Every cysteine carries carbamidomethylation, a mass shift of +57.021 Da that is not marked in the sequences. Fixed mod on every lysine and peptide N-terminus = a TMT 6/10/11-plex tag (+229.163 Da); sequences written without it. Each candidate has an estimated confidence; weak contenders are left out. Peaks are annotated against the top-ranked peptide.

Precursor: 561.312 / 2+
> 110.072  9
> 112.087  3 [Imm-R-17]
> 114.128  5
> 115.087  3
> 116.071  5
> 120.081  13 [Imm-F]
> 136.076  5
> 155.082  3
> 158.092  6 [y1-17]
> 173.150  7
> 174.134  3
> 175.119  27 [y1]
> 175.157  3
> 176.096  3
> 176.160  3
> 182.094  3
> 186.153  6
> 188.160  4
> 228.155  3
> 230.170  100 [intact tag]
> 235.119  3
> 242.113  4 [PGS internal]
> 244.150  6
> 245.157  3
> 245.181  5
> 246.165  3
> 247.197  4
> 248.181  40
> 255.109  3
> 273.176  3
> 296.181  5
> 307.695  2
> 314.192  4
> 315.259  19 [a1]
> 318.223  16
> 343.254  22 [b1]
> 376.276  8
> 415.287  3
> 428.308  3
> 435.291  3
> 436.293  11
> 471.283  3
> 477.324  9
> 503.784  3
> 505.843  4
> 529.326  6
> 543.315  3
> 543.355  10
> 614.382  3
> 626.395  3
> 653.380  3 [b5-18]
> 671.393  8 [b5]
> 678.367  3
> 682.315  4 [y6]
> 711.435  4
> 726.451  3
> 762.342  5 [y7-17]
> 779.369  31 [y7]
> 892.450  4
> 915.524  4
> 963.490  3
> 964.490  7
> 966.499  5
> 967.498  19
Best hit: LPGSSFER
Match probability: 99%
Monoisotopic mass: 1120.6080 Da
Protein match: ATP-dependent Clp protease proteolytic subunit 3 (clpP3, Q9L4P3)
Location: 12-19
Organism: Synechococcus elongatus
Precursor neutral mass: 1120.609 Da

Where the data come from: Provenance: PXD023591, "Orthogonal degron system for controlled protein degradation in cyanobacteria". Organism(s): Synechococcus elongatus PCC 7942 = FACHB-805. Sample conditions: strain: PCC 7942; method: TMT labelling, nanoLC-MS/MS Q Exactive HF-X, HCD DDA; mixed conditions: uninduced, 2 h induced, 4 h induced degron system (3 replicates each). Digestion enzyme: trypsin.